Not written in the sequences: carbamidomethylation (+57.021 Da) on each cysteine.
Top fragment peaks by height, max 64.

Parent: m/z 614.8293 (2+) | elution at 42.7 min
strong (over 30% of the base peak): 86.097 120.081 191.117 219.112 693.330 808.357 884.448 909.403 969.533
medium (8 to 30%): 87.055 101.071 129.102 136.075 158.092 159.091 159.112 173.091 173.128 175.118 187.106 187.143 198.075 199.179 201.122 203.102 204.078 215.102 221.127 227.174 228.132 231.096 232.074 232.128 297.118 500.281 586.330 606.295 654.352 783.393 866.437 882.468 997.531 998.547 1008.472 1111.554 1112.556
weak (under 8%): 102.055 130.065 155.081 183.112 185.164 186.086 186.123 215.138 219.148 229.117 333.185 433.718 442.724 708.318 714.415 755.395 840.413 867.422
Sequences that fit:
1. TELRPGETLNV, 0.99
PTMs: none
Molecular formula: C52H89N15O19
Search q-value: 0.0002
Organism: Homo sapiens
Precursor neutral mass: 1227.644 Da
Fragment ions:
| m/z | ion |
|---|---|
| 86.097 | immonium L/I |
| 87.055 | immonium N |
| 102.055 | immonium E |
| 203.102 | a2 |
| 215.102 | y2-NH3 |
| 231.096 | b2 |
| 232.128 | y2 |
| 433.718 | b8-H2O 2+ |
| 442.724 | b8 2+ |
| 500.281 | b4 |
| 654.352 | b6 |
| 755.395 | a7 |
| 783.393 | b7 |
| 866.437 | b8-H2O |
| 867.422 | b8-NH3 |
| 884.448 | b8 |
| 969.533 | a9 |
| 997.531 | b9 |
| 998.547 | y9 |
| 1111.554 | b10 |

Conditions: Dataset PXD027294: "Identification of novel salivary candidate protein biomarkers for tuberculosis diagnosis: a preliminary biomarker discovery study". Organism(s): Homo sapiens. The sample: material: saliva. Proteins were digested with trypsin. Note that the data were acquired on Q Exactive with HCD fragmentation.